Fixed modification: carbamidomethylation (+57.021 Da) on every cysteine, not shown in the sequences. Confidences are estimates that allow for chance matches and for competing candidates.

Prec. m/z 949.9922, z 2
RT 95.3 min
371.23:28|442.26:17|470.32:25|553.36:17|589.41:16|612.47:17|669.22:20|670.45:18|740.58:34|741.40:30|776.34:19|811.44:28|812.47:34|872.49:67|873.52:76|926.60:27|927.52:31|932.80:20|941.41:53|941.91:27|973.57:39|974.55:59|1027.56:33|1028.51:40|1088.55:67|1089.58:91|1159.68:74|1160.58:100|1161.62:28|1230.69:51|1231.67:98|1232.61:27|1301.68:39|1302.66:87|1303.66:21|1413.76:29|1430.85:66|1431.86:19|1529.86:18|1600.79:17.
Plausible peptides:
1. WLAVQAAADTPDALETVK: 99%
Modifications: none
Formula: C85H135N21O28
Calculated monoisotopic mass: 1897.9785 Da
Mass error: -4.6 ppm
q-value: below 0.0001
Protein's organism: Prymnesium parvum
Order not fixed by the main ion series: W1-A3, P11-A13, L14-K18
Peak annotations:
- b3, 371.23
- a4, 442.26
- b4, 470.32
- y5, 589.41
- b6, 669.22
- b7, 740.58
- b8, 811.44
- y8, 872.49
- b9, 926.60
- prec-H2O++, 941.41
- prec-NH3++, 941.91
- y9, 973.57
- b10, 1027.56
- y10, 1088.55
- y11, 1159.68
- y12, 1230.69
- y13, 1301.68

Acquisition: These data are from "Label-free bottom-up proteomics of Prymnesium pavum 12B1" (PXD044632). Material from Prymnesium parvum was analysed. Recorded for this sample: strain: 12B1; material: lyophilized cell pellet; extract: tryptic peptides (urea/SDS lysate). The peptides result from digestion with trypsin. For these measurements the instrument was Orbitrap Fusion and fragmentation was done by CID. Fragment m/z values are accurate only to about 0.5.